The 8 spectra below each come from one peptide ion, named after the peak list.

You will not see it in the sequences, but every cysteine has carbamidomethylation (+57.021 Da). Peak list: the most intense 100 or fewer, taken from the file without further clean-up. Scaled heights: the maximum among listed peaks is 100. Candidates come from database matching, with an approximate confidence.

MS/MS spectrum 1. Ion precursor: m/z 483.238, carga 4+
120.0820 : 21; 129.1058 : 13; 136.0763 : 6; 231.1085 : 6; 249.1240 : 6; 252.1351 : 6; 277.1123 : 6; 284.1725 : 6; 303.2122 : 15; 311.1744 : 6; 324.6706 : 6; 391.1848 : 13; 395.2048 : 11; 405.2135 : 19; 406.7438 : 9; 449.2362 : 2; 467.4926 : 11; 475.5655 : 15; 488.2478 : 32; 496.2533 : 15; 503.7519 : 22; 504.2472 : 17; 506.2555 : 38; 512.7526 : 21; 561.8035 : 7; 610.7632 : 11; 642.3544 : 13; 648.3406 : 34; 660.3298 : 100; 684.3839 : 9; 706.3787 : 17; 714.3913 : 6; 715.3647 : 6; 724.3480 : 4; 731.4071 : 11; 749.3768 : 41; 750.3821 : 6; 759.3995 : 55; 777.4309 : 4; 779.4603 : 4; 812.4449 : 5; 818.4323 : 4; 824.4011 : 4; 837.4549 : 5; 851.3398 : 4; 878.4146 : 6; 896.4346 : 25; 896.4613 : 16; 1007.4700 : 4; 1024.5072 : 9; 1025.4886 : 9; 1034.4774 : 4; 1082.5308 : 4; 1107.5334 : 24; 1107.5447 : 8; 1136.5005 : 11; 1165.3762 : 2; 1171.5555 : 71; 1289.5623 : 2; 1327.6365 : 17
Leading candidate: KFETPGVM(+15.99)QFTSEEKR (0.99)
Bond coverage: 11 of 15
Peaks accounted for: 120.0820 -> immonium F; 249.1240 -> internal FT; 303.2122 -> y2; 324.6706 -> y5++; 391.1848 -> y9+++; 405.2135 -> b3; 475.5655 -> y12+++; 488.2478 -> b4-H2O; 503.7519 -> y8-H2O++; 504.2472 -> y8-NH3++; 506.2555 -> b4; 512.7526 -> y8++; 648.3406 -> y5; 660.3298 -> b6; 731.4071 -> a7; 749.3768 -> y6; 750.3821 -> y6 M+1; 759.3995 -> b7; 878.4146 -> b15++; 896.4346 -> y7; 1007.4700 -> y8-NH3; 1024.5072 -> y8; 1034.4774 -> b9; 1107.5447 -> y9-CH4SO; 1171.5555 -> y9; 1327.6365 -> y11

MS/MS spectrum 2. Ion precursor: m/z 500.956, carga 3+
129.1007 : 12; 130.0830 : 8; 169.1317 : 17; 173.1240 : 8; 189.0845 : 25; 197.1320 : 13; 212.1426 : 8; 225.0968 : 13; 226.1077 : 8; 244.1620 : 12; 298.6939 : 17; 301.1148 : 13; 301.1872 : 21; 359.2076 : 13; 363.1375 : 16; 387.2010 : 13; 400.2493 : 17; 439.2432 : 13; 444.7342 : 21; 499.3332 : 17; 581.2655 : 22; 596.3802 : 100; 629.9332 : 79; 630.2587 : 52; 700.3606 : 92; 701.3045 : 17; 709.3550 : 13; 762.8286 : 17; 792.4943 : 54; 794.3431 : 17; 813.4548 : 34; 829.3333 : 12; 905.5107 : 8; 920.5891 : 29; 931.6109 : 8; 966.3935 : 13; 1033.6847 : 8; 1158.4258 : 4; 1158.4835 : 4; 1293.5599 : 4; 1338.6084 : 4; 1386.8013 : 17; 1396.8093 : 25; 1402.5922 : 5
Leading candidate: NESHLKPVPVVGPK (0.99)
Bond coverage: 9 of 13
Peaks accounted for: 129.1007 -> y1-H2O; 244.1620 -> y2; 298.6939 -> y6++; 301.1872 -> y3; 400.2493 -> y4; 444.7342 -> b8-NH3++; 499.3332 -> y5; 581.2655 -> b5; 596.3802 -> y6; 709.3550 -> b6; 792.4943 -> y8; 920.5891 -> y9; 1033.6847 -> y10; 1386.8013 -> y13

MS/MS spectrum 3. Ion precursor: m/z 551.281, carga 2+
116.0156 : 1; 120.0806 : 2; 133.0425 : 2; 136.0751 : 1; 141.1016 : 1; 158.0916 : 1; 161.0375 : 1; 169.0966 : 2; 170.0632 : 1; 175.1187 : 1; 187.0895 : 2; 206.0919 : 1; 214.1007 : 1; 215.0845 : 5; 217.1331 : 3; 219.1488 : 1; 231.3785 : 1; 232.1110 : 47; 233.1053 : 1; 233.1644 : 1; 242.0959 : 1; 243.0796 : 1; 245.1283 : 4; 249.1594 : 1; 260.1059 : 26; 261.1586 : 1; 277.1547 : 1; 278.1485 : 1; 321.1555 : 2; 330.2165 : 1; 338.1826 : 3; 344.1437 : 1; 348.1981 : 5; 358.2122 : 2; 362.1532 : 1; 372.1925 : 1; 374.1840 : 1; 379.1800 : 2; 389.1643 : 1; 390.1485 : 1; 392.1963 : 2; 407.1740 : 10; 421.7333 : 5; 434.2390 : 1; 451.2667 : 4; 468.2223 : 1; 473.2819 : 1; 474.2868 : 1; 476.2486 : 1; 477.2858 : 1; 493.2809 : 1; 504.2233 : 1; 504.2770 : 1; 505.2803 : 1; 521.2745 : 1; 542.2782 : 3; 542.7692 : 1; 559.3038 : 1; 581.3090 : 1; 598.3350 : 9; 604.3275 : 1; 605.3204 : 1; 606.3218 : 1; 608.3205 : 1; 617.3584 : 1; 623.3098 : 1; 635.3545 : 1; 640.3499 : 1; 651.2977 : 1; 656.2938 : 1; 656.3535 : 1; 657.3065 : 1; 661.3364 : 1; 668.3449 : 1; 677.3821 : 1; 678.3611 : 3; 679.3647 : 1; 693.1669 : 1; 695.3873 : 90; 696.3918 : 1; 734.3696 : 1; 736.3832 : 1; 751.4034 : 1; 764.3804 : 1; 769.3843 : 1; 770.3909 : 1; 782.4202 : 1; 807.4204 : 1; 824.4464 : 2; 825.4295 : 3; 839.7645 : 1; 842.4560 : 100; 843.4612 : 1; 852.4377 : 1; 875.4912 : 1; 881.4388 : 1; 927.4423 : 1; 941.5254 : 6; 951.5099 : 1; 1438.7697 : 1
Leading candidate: CVFPFIYR (0.99)
Bond coverage: 7 of 7
Protein's organism: Sus scrofa
Peaks accounted for: 120.0806 -> immonium F; 133.0425 -> a1; 136.0751 -> immonium Y; 158.0916 -> y1-NH3; 175.1187 -> y1; 217.1331 -> internal FP-CO; 232.1110 -> a2; 233.1644 -> internal FI-CO; 242.0959 -> b2-H2O; 245.1283 -> internal FP; 249.1594 -> internal IY-CO; 260.1059 -> b2; 261.1586 -> internal FI; 277.1547 -> internal IY; 321.1555 -> y2-NH3; 338.1826 -> y2; 348.1981 -> y5++; 358.2122 -> internal PFI; 379.1800 -> a3; 389.1643 -> b3-H2O; 392.1963 -> internal FPF; 407.1740 -> b3; 421.7333 -> y6++; 434.2390 -> y3-NH3; 451.2667 -> y3; 504.2233 -> b4; 505.2803 -> internal FPFI; 521.2745 -> internal PFIY; 542.2782 -> prec-H2O++; 542.7692 -> prec-NH3++; 581.3090 -> y4-NH3; 598.3350 -> y4; 651.2977 -> b5; 678.3611 -> y5-NH3; 679.3647 -> y5-NH3 M+1; 695.3873 -> y5; 696.3918 -> y5 M+1; 736.3832 -> a6; 764.3804 -> b6; 825.4295 -> y6-NH3; 842.4560 -> y6; 843.4612 -> y6 M+1; 927.4423 -> b7; 941.5254 -> y7

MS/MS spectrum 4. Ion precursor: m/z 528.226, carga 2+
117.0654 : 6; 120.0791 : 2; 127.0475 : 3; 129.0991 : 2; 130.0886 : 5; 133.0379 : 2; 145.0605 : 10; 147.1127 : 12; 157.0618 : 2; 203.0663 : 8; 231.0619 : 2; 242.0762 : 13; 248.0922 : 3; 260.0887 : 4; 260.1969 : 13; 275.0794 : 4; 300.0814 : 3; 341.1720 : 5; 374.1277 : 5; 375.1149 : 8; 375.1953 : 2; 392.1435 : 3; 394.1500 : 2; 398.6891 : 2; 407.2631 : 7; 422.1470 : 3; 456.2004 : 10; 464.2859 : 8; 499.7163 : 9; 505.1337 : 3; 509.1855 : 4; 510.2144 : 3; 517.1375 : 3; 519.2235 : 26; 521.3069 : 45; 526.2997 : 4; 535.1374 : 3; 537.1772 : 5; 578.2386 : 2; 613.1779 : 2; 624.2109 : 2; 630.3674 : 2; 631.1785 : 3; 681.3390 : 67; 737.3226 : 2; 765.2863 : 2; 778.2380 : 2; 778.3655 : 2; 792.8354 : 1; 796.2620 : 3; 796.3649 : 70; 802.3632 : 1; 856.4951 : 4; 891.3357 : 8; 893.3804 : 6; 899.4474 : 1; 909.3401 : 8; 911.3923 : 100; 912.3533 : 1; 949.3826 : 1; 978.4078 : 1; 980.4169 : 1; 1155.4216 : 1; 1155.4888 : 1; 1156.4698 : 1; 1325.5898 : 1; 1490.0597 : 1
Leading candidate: GSDDCGGFLK (0.99)
Bond coverage: 9 of 9
Peaks accounted for: 117.0654 -> a2; 120.0791 -> immonium F; 130.0886 -> y1-NH3; 145.0605 -> b2; 147.1127 -> y1; 203.0663 -> internal SD; 231.0619 -> internal DD; 242.0762 -> b3-H2O; 260.0887 -> b3; 260.1969 -> y2; 275.0794 -> internal CGG; 341.1720 -> y6++; 375.1149 -> b4; 398.6891 -> y7++; 407.2631 -> y3; 422.1470 -> internal CGGF; 456.2004 -> y8++; 464.2859 -> y4; 499.7163 -> y9++; 517.1375 -> b5-H2O; 519.2235 -> prec-H2O++; 521.3069 -> y5; 631.1785 -> b7-H2O; 681.3390 -> y6; 778.2380 -> b8-H2O; 796.2620 -> b8; 796.3649 -> y7; 891.3357 -> b9-H2O; 893.3804 -> y8-H2O; 909.3401 -> b9; 911.3923 -> y8; 980.4169 -> y9-H2O

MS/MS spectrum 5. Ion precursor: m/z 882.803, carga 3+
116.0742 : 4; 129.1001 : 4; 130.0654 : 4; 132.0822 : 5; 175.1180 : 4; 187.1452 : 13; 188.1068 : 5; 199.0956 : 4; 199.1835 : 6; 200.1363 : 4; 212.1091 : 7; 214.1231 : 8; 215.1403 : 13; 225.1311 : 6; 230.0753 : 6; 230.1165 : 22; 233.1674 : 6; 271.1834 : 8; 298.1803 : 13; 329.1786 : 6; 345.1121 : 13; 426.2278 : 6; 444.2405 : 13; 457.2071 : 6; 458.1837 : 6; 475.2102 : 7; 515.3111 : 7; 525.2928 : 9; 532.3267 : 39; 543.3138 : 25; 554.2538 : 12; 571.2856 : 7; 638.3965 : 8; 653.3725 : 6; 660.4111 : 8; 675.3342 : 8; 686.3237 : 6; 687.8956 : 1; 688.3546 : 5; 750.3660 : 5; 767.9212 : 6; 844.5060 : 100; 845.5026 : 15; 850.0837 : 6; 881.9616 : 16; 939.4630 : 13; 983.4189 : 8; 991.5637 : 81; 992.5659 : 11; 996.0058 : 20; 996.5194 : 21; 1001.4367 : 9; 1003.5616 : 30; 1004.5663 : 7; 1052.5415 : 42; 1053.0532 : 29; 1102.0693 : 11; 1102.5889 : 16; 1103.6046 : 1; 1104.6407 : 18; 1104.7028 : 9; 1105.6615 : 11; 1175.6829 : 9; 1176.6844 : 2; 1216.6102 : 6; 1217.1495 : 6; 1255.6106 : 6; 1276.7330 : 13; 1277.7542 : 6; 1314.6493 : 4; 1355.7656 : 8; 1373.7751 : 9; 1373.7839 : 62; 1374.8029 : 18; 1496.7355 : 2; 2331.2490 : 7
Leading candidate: TLTQVLLDNDCPTAIFPSKPFLR (0.99)
Bond coverage: 15 of 22
Peaks accounted for: 175.1180 -> y1; 187.1452 -> a2; 215.1403 -> b2; 230.0753 -> internal DN; 298.1803 -> b3-H2O; 329.1786 -> internal TQV; 426.2278 -> b4-H2O; 444.2405 -> b4; 458.1837 -> internal LDND; 525.2928 -> b5-H2O; 532.3267 -> y4; 543.3138 -> b5; 638.3965 -> b6-H2O; 660.4111 -> y5; 844.5060 -> y7; 845.5026 -> y7 M+1; 939.4630 -> y16++; 991.5637 -> y8; 992.5659 -> y8 M+1; 996.0058 -> y17++; 1052.5415 -> y18++; 1102.0693 -> y19++; 1104.6407 -> y9; 1175.6829 -> y10; 1176.6844 -> y10 M+1; 1216.6102 -> y21++; 1255.6106 -> b11-H2O; 1276.7330 -> y11; 1355.7656 -> y12-H2O; 1373.7839 -> y12; 2331.2490 -> y20

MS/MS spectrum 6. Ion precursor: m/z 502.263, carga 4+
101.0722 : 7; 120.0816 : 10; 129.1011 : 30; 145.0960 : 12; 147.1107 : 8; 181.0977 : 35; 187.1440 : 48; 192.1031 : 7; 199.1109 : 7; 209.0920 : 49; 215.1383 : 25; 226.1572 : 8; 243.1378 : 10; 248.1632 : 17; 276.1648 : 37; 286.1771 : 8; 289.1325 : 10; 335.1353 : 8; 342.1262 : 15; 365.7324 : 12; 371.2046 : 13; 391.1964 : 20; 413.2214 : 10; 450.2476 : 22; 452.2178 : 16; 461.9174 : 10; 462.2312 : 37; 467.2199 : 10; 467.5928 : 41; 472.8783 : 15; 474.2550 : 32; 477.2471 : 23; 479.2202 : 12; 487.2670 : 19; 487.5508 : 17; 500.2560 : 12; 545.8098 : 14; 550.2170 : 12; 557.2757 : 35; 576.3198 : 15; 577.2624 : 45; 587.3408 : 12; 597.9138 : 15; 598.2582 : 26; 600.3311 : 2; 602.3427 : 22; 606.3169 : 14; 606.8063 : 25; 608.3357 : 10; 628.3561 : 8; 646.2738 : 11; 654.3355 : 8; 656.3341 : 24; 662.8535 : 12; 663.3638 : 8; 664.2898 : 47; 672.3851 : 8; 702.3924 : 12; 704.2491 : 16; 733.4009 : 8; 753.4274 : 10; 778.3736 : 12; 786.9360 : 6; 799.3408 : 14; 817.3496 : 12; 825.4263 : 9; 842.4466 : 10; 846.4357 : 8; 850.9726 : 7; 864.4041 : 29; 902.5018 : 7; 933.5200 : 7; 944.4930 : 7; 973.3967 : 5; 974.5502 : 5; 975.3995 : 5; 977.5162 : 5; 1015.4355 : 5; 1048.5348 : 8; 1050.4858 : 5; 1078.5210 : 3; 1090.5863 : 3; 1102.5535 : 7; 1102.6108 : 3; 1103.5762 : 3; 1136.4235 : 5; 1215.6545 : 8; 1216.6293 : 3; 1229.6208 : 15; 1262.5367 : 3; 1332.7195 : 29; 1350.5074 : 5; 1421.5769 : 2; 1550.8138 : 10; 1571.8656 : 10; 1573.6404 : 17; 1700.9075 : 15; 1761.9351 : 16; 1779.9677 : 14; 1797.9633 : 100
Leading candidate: (-17.03)-QPPEDLKLEAGDKKPETK (0.90)
Bond coverage: 14 of 17
Peaks accounted for: 101.0722 -> immonium Q; 129.1011 -> y1-H2O; 147.1107 -> y1; 181.0977 -> a2; 209.0920 -> b2; 248.1632 -> y2; 365.7324 -> y6++; 450.2476 -> y16++++; 474.2550 -> y4; 487.2670 -> y9++; 550.2170 -> b5; 602.3427 -> y5; 608.3357 -> y11++; 646.2738 -> b6-NH3; 663.3638 -> y12-H2O++; 672.3851 -> y12++; 842.4466 -> y15-NH3++; 850.9726 -> y15++; 902.5018 -> y8; 1102.5535 -> y10; 1215.6545 -> y11; 1571.8656 -> y14; 1700.9075 -> y15; 1779.9677 -> y16-H2O; 1797.9633 -> y16

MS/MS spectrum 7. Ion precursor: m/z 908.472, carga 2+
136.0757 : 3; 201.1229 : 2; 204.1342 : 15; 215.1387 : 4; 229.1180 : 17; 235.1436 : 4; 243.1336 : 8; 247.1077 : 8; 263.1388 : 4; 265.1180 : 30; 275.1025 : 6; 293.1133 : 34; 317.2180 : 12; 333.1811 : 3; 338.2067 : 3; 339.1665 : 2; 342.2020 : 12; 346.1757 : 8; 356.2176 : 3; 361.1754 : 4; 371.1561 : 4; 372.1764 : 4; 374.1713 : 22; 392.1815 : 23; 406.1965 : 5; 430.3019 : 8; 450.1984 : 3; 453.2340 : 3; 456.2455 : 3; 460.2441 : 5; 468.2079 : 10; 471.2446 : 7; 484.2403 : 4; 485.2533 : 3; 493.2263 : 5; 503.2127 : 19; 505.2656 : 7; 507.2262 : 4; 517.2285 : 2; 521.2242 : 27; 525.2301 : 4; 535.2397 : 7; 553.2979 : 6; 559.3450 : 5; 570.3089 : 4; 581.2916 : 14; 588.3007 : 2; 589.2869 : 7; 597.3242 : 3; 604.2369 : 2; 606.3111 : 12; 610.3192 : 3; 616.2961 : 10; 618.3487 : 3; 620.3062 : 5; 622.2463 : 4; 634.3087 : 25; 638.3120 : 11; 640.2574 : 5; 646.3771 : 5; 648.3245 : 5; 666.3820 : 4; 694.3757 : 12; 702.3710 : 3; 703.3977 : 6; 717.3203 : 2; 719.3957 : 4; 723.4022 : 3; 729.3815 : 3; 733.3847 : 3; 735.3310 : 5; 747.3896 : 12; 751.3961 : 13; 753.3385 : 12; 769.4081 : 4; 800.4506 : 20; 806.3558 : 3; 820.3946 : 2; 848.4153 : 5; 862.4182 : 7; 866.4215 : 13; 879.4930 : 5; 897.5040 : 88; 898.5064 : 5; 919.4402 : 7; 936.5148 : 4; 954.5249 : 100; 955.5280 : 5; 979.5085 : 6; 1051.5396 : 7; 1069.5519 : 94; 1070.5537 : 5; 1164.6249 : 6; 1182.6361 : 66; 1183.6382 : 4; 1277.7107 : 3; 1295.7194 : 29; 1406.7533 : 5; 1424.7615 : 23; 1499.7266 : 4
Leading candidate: EYVELLDGPPGSEIIGK (0.99)
Bond coverage: 14 of 16
Peaks accounted for: 136.0757 -> immonium Y; 201.1229 -> internal VE-CO; 204.1342 -> y2; 215.1387 -> internal EL-CO; 229.1180 -> internal VE; 235.1436 -> internal YV-CO; 243.1336 -> internal EL; 263.1388 -> internal YV; 265.1180 -> a2; 275.1025 -> b2-H2O; 293.1133 -> b2; 317.2180 -> y3; 338.2067 -> internal ELL-H2O; 339.1665 -> internal PPGS; 342.2020 -> internal VEL; 356.2176 -> internal ELL; 371.1561 -> internal PGSE; 374.1713 -> b3-H2O; 392.1815 -> b3; 430.3019 -> y4; 468.2079 -> internal PPGSE; 471.2446 -> internal ELLD; 484.2403 -> internal PGSEI; 493.2263 -> a4; 503.2127 -> b4-H2O; 505.2656 -> internal YVEL; 521.2242 -> b4; 559.3450 -> y5; 581.2916 -> internal PPGSEI; 597.3242 -> internal PGSEII; 606.3111 -> a5; 616.2961 -> b5-H2O; 634.3087 -> b5; 646.3771 -> y6; 703.3977 -> y7; 719.3957 -> a6; 729.3815 -> b6-H2O; 747.3896 -> b6; 800.4506 -> y8; 862.4182 -> b7; 879.4930 -> y9-H2O; 897.5040 -> y9; 898.5064 -> y9 M+1; 919.4402 -> b8; 936.5148 -> y10-H2O; 954.5249 -> y10; 955.5280 -> y10 M+1; 1051.5396 -> y11-H2O; 1069.5519 -> y11; 1070.5537 -> y11 M+1; 1164.6249 -> y12-H2O; 1182.6361 -> y12; 1183.6382 -> y12 M+1; 1277.7107 -> y13-H2O; 1295.7194 -> y13; 1406.7533 -> y14-H2O; 1424.7615 -> y14; 1499.7266 -> b14

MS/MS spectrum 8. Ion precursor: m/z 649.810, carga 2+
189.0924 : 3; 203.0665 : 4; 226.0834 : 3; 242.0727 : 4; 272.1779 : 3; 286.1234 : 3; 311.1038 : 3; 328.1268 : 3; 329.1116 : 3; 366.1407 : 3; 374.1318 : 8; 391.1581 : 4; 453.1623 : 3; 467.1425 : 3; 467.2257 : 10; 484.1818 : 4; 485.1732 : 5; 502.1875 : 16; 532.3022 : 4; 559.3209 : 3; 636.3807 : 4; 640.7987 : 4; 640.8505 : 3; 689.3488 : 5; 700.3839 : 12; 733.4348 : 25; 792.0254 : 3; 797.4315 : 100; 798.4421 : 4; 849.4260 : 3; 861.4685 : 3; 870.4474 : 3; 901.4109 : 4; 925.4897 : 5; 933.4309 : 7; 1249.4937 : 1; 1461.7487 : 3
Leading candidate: DSGNQPPAM(+15.99)LPR (0.90)
Bond coverage: 4 of 11
Peaks accounted for: 203.0665 -> b2; 242.0727 -> b3-H2O; 374.1318 -> b4; 484.1818 -> b5-H2O; 502.1875 -> b5; 636.3807 -> y6-CH4SO; 640.7987 -> prec-H2O++; 700.3839 -> y6; 733.4348 -> y7-CH4SO; 797.4315 -> y7; 798.4421 -> y7 M+1; 925.4897 -> y8

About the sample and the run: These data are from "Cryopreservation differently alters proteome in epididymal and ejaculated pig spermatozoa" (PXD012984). Source organism: Sus scrofa domesticus. Sample conditions: material: spermatozoa. Proteolytic enzyme: trypsin. For these measurements the instrument was TripleTOF 5600.